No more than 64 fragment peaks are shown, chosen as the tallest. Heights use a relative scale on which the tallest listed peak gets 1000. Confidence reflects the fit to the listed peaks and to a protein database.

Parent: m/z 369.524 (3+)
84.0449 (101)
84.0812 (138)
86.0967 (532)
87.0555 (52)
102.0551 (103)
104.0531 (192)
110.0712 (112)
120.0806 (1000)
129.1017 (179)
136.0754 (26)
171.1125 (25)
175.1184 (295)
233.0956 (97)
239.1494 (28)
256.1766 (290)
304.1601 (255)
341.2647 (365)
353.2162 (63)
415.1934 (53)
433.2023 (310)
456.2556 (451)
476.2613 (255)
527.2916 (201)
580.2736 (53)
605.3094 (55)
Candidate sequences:
* RALDAFEER 99%
From protein: Tol-Pal system protein TolQ (tolQ, Q88NI8) | Taxon: Pseudomonas putida | Measured neutral mass: 1105.550 Da | Residues whose order the peaks leave open: R1-D4
Identified fragments: immonium E-H2O 84.0449, immonium L/I 86.0967, immonium E 102.0551, immonium F 120.0806, y1 175.1184, y2 304.1601, y3-H2O 415.1934, y3 433.2023, b4 456.2556, b5 527.2916, y4 580.2736

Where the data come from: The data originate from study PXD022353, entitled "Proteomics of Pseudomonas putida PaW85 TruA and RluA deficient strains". The biological source of the sample is Pseudomonas putida KT2440. The sample: strain: PaW85 (KT2440 isogenic); material: whole cells; genotype: rluA deletion; medium: M9 glucose + casamino acids; time: mid-log phase. Proteins were cut into peptides with trypsin. MS instrument: LTQ Orbitrap XL.